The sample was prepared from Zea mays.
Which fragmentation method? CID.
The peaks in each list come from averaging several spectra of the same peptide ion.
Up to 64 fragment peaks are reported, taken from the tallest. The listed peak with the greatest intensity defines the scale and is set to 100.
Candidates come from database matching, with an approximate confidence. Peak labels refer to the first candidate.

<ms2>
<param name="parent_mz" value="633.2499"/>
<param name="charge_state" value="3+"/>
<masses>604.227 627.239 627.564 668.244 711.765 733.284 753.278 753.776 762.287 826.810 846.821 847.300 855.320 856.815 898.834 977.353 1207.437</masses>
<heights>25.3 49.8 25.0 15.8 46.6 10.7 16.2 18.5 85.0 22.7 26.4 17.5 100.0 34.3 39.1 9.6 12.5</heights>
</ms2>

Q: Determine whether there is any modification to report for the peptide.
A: Yes, specifically carbamidomethylation on C14.

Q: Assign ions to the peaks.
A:
mz,ion
733.284,y6
977.353,y8 +ED
1207.437,y10 +TE
604.227,y10++
668.244,y11++ +Q
711.765,y12++ +S
762.287,y13++ +T
826.810,y14++ +E
855.320,y15++ +G
898.834,y16++ +S
753.278,y13-H2O++
753.776,y13-NH3++
627.239,precursor-H2O+++
627.564,precursor-NH3+++

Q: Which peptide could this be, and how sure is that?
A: TSGETSQTEEDHSC(+57.02)SKD
Confidence: 99%